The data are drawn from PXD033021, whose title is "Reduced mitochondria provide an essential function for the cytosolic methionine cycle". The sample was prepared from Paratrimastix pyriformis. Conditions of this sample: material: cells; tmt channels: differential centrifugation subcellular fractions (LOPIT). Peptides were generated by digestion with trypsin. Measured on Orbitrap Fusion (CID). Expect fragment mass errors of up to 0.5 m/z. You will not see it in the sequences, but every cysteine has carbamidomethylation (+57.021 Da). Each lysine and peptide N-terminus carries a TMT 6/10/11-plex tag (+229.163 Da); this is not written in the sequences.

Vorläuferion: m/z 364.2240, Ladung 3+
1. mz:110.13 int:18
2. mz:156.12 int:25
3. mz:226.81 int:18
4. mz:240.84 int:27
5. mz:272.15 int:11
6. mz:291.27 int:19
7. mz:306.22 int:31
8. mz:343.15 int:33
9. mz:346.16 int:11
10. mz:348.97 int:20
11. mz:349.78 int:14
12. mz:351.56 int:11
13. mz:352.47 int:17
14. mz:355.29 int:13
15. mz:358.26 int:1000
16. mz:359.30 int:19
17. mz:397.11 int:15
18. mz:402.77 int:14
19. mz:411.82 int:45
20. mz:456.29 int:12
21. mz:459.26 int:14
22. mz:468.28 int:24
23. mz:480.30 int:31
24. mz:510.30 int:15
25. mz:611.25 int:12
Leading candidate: IHTLQLH [99%]
Modified residues: only the fixed ones
Chemical formula: C47[13C]4H84N13[15N]O12
Theoretical neutral mass: 1089.6498 Da
Precursor error: +0.4 ppm
Share of listed intensity explained: 83%
Species: Paratrimastix pyriformis
Observed mass: 1089.650 Da
Residues whose order the peaks leave open: T3-Q5
Peak labels: y1 at 156.12 | y5++ at 306.22 | b1 at 343.15 | b2 at 480.30 | b2++ at 240.84 | b5++ at 411.82 | b6++ at 468.28 | p-H2O+++ at 358.26